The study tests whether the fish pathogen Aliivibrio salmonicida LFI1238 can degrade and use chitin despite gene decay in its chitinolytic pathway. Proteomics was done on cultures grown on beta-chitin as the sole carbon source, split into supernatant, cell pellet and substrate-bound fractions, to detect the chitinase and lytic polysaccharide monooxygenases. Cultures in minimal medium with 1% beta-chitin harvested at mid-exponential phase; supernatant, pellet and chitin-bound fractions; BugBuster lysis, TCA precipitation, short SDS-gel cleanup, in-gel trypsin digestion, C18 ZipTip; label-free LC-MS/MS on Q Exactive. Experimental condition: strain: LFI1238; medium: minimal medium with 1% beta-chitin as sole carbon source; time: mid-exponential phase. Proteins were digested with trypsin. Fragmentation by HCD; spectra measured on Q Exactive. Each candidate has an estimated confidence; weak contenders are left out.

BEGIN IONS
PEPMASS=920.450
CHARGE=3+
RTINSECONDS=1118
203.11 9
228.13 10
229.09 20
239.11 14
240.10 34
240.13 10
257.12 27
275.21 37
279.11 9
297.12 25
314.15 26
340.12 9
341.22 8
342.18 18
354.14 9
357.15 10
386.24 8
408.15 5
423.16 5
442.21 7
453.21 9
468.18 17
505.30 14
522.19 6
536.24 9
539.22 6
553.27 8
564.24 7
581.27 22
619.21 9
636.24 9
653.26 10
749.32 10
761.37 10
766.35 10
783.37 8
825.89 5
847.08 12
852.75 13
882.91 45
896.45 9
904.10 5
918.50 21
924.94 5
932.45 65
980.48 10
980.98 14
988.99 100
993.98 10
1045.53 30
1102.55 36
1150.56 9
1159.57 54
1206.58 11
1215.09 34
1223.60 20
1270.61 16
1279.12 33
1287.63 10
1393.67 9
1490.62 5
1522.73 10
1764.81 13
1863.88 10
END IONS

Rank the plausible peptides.
GQQQNNIIVNEQSC[Carbamidomethyl]LDREQTEKK (confidence 0.99)

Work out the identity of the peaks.
NI internal	228.13
NN internal	229.09
QQ internal	257.12
y2	275.21
b3-NH3	297.12
b3	314.15
NII internal	341.22
NNI internal	342.18
QNN internal	357.15
y3-H2O	386.24
b4	442.21
y4	505.30
b5-NH3	539.22
b6-NH3	653.26
y12^2	761.37
b7-NH3	766.35
b7	783.37
y13^2	825.89
y14^2	882.91
b8	896.45
y7	918.50
y15^2	932.45
y16-NH3^2	980.48
y16-NH3^2 13C	980.98
y16^2	988.99
y17^2	1045.53
y18^2	1102.55
y19-H2O^2	1150.56
y19^2	1159.57
y20-NH3^2	1215.09
y20^2	1223.60
y21-NH3^2	1279.12
y21^2	1287.63
y11	1393.67
y14	1764.81
y15	1863.88